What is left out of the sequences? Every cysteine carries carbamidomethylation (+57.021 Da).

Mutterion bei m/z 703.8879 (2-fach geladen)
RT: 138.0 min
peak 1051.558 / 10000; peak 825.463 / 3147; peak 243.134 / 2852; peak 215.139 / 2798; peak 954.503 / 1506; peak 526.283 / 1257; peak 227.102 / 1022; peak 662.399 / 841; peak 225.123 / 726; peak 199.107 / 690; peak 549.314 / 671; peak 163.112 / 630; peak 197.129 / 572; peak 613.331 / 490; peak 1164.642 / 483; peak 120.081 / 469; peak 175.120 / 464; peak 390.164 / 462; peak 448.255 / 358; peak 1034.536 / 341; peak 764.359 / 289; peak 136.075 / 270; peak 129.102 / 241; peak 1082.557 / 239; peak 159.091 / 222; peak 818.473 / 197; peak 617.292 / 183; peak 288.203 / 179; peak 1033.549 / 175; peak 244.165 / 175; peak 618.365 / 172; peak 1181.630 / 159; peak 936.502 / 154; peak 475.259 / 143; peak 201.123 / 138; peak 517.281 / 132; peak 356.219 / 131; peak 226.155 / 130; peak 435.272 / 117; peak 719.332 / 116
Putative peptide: ELIPEYLNFIR
How sure: secure
PTMs: none
Mass error: +0.5 ppm
Share of listed intensity explained: 88%
Observed mass: 1405.761 Da
Peptide ends: one end was not made by the enzyme
Order taken from the database: E1-L2
Peak identities: 120.081 immonium F, 136.075 immonium Y, 175.120 y1, 199.107 int(PE-CO), 215.139 a2, 225.123 b2-H2O, 227.102 int(PE), 243.134 b2, 288.203 y2, 356.219 b3, 390.164 int(PEY), 435.272 y3, 517.281 y8-H2O²⁺, 526.283 y8²⁺, 549.314 y4, 617.292 int(PEYLN), 662.399 y5, 764.359 int(PEYLNF), 825.463 y6, 936.502 y7-H2O, 954.503 y7, 1033.549 y8-H2O, 1034.536 y8-NH3, 1051.558 y8, 1164.642 y9

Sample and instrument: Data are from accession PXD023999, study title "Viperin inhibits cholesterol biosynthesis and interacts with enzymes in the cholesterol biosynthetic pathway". organism=Homo sapiens. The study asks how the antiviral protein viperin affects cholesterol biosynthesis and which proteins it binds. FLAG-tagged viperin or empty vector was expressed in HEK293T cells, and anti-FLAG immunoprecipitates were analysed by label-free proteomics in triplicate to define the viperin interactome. The sample: strain: HEK293T; material: cells; genotype: 3x-FLAG empty vector; treatment: anti-FLAG pull-down; extract: anti-FLAG immunoprecipitation. Peptides were generated by digestion with trypsin. Fragment spectra were generated by HCD and measured on Orbitrap Fusion.